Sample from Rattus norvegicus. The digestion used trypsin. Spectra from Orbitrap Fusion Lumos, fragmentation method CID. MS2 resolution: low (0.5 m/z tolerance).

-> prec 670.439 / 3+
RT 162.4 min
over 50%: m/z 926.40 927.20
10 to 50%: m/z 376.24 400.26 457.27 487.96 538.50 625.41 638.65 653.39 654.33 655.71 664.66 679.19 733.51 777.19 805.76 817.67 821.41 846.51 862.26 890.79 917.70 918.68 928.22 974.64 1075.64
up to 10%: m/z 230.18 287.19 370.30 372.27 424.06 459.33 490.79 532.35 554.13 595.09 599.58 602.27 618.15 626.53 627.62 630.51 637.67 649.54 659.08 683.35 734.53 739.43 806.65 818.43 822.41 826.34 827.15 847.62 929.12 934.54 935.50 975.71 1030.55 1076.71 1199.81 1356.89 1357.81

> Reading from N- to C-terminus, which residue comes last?
K = lysine.

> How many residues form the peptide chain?
It contains 14 residues.

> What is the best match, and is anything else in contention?
[TMT6plex]-GIGPVPAITGALK[TMT6plex]K[TMT6plex]
Confidence: confident, 99%

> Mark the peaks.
{"287.19": "b1", "372.27": "a2", "376.24": "y1", "400.26": "b2", "457.27": "b3", "487.96": "y5^2", "595.09": "y7^2", "625.41": "a5", "638.65": "b12^2", "653.39": "b5", "654.33": "b5 isotope", "664.66": "prec-H2O^3", "679.19": "y9^2", "733.51": "y2", "734.53": "y2 isotope", "777.19": "y11^2", "805.76": "y12^2", "817.67": "b13^2", "821.41": "b7", "822.41": "b7 isotope", "846.51": "y3", "847.62": "y3 isotope", "862.26": "y13^2", "917.70": "y4", "934.54": "b8", "935.50": "b8 isotope", "974.64": "y5", "975.71": "y5 isotope", "1075.64": "y6", "1076.71": "y6 isotope", "1356.89": "y9", "1357.81": "y9 isotope"}

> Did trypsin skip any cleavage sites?
n = 1; after K13.